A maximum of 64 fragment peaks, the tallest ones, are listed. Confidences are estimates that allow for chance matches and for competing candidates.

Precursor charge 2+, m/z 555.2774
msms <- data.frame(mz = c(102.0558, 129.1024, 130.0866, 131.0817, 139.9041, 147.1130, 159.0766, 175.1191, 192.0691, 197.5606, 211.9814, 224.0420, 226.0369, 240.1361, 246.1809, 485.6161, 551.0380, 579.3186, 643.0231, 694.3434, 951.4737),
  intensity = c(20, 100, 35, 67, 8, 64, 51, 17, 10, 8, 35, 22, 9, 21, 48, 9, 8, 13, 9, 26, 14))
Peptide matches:
1) SAEKDGFEVK: confident
PTMs: none
Formula: C48H76N12O18
Theoretical neutral mass: 1108.5401 Da
Share of listed intensity explained: 74%
Cleavages seen: 5 of 9
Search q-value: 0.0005
From protein: DNA polymerase I (polA, O34996)
Protein's organism: Bacillus subtilis
Order not shown by the fragments: S1-A2, E3-K4, G6-E8
Fragment annotation:
102.0558: imm E
129.1024: y1-H2O
130.0866: y1-NH3
131.0817: a2
147.1130: y1
159.0766: b2
246.1809: y2
579.3186: y5
694.3434: y6
951.4737: y8

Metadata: The sample derives from Bacillus subtilis subsp. subtilis str. 168. Sample details: strain: 168. Cleaved with trypsin. Spectra from Q Exactive.